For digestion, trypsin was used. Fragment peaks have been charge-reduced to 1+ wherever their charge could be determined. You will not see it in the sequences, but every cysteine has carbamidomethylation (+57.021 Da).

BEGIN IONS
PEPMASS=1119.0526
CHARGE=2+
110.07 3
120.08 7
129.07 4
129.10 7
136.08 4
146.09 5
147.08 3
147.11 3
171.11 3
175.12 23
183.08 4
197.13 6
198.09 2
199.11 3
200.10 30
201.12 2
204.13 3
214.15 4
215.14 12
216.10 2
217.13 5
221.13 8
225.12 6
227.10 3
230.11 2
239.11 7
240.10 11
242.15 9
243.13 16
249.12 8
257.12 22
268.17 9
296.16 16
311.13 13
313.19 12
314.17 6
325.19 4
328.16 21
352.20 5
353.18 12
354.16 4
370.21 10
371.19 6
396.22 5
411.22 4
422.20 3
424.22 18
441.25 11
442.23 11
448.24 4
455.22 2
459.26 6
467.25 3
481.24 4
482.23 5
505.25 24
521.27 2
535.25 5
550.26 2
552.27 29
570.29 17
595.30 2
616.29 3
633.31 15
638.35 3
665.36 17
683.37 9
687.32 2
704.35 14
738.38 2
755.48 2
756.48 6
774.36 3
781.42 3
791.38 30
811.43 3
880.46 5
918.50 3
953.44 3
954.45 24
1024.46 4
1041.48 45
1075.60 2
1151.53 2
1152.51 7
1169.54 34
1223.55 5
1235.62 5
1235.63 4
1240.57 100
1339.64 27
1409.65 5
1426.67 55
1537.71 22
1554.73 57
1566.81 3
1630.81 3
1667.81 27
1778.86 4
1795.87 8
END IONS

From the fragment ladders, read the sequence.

From precursor m/z 1119.0526 and charge 2+, the neutral mass comes to 2236.091 Da.

y series read C-terminus first; origin at water plus a proton (19.018):
y1 175.12: +156.10 = R
y3 448.24: +273.12 = a gap consistent with C(+57.02) + L/I, or S + W
y4 505.25: +57.01 = G
y5 633.31: +128.06 = Q
y6 704.35: +71.04 = A
y7 791.38: +87.03 = S
y8 954.45: +163.07 = Y
y9 1041.48: +87.03 = S
y10 1169.54: +128.06 = Q
y11 1240.57: +71.03 = A
y12 1339.64: +99.07 = V
y13 1426.67: +87.03 = S
y14 1554.73: +128.06 = Q
y15 1667.81: +113.08 = L/I
y16 1795.87: +128.06 = Q
From the last y ion to the intact peptide (MH+): 441.23 = an unread stretch

b-ion ladder, read starting at the N-terminus, from a single proton (1.007):
b2 243.13: +242.12 = a gap consistent with E + L/I, or K + N
b3 314.17: +71.04 = A
b4 442.23: +128.06 = Q
b5 570.29: +128.06 = Q
b6 683.37: +113.08 = L/I
b7 811.43: +128.06 = Q

These singly charged ions give only part of the sequence: [242.12 Da]AQQLQSVAQSYSAQG[273.12 Da]R. L = Leu or Ile.

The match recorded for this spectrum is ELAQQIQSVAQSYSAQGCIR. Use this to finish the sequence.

Gap 242.12 -> EL (242.127)
Gap 273.12 -> C[+57.0215]I (273.115)
Whole peptide: calculated 2236.091 Da, measured 2236.091.

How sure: secure
Peak assignments: 175.12 = y1 | 448.24 = y3 | 505.25 = y4 | 633.31 = y5 | 704.35 = y6 | 791.38 = y7 | 954.45 = y8 | 1041.48 = y9 | 1169.54 = y10 | 1240.57 = y11 | 1339.64 = y12 | 1426.67 = y13 | 1554.73 = y14 | 1667.81 = y15 | 1795.87 = y16 | 243.13 = b2 | 314.17 = b3 | 442.23 = b4 | 570.29 = b5 | 683.37 = b6 | 811.43 = b7 | 616.29 = y5-NH3 | 687.32 = y6-NH3 | 774.36 = y7-NH3 | 1024.46 = y9-NH3 | 1151.53 = y10-H2O | 1152.51 = y10-NH3 | 1223.55 = y11-NH3 | 1409.65 = y13-NH3 | 1537.71 = y14-NH3 | 1778.86 = y16-NH3 | 225.12 = b2-H2O | 296.16 = b3-H2O | 424.22 = b4-H2O | 552.27 = b5-H2O | 665.36 = b6-H2O | 880.46 = b8-H2O | 215.14 = a2 | 171.11 = internal VA | 198.09 = internal QS-H2O | 200.10 = internal AQ | 214.15 = internal QI-CO | 216.10 = internal QS | 242.15 = internal QI | 257.12 = internal QQ | 313.19 = internal LAQ | 328.16 = internal AQQ | 370.21 = internal QQI | 441.25 = internal LAQQ | 136.08 = imm Y